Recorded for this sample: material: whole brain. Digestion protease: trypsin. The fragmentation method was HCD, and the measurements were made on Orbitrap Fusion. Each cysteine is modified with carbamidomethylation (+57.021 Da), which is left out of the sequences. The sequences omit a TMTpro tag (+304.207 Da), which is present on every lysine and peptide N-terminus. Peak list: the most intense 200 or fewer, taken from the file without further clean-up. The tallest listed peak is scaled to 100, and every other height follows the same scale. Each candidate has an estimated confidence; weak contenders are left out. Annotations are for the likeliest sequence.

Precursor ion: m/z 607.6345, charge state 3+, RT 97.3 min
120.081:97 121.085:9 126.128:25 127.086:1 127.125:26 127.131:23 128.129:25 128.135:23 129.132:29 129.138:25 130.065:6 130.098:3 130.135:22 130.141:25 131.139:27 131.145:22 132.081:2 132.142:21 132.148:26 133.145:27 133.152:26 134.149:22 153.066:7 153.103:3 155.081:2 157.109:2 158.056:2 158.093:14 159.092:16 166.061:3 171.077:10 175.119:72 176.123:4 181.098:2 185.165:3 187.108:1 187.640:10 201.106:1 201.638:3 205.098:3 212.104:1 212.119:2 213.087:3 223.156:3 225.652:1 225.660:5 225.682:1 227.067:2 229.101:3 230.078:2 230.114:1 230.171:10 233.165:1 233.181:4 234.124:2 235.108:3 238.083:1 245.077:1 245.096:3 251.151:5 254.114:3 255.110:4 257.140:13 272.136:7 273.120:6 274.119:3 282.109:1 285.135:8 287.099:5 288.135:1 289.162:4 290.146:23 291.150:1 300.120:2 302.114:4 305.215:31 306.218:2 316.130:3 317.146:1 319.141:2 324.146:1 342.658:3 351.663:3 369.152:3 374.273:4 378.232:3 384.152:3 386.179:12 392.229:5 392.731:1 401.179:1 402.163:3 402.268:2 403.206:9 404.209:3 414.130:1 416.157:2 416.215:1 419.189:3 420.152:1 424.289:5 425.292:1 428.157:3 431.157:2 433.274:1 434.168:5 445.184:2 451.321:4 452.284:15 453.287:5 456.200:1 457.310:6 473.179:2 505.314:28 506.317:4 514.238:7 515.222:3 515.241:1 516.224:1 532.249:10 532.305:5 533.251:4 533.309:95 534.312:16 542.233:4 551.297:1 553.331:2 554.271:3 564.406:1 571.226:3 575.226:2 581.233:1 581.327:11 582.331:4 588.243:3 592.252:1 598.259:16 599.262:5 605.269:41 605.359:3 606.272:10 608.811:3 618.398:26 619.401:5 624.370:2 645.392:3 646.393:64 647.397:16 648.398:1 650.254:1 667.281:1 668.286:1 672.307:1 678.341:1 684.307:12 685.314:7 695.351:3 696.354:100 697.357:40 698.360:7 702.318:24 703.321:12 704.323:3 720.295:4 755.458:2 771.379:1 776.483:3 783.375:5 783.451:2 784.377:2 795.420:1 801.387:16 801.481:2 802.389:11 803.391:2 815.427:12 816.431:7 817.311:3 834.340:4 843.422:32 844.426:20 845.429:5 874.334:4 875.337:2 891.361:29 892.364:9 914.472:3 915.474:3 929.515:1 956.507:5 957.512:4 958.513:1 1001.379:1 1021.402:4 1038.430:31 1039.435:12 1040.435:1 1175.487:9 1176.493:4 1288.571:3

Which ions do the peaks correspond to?
175.119 = y1 | 289.162 = y2 | 403.206 = y3 | 532.249 = y4 | 452.284 = b1 | 581.327 = b2 | 696.354 = b3 | 843.422 = b4 | 956.507 = b5 | 157.109 = y1-H2O | 158.093 = y1-NH3 | 272.136 = y2-NH3 | 386.179 = y3-NH3 | 514.238 = y4-H2O | 515.222 = y4-NH3 | 702.318 = y6-CH4SO | 801.387 = y7-CH4SO | 914.472 = y8-CH4SO | 554.271 = y9-H2O++ | 678.341 = b3-H2O | 424.289 = a1 | 553.331 = a2 | 815.427 = a4 | 120.081 = Imm-F | 305.215 = cleaved tag | 126.128 = tag reporter | 127.125 = tag reporter | 127.131 = tag reporter | 128.129 = tag reporter | 128.135 = tag reporter | 129.132 = tag reporter | 129.138 = tag reporter | 130.135 = tag reporter | 130.141 = tag reporter | 131.139 = tag reporter | 131.145 = tag reporter | 132.142 = tag reporter | 132.148 = tag reporter | 133.145 = tag reporter | 133.152 = tag reporter | 134.149 = tag reporter | 121.085 = Imm-F 13C | 176.123 = y1 13C | 306.218 = cleaved tag 13C | 404.209 = y3 13C | 425.292 = a1 13C | 453.287 = b1 13C | 515.241 = y4-H2O 13C | 516.224 = y4-NH3 13C | 533.251 = y4 13C | 582.331 = b2 13C | 697.357 = b3 13C | 698.360 = b3 13C2 | 703.321 = y6-CH4SO 13C | 704.323 = y6-CH4SO 13C2 | 802.389 = y7-CH4SO 13C | 803.391 = y7-CH4SO 13C2 | 816.431 = a4 13C | 844.426 = b4 13C | 845.429 = b4 13C2 | 915.474 = y8-CH4SO 13C | 957.512 = b5 13C | 958.513 = b5 13C2

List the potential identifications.
FEDFLVSM[Oxidation]ENNR, probability 0.98

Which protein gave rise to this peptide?
Spectrin beta chain (LOC314251, A6HCB4), residues 1210 to 1221; it is shared, with other genes numbering 1.

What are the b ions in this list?
b1, b2, b3, b4 and b5.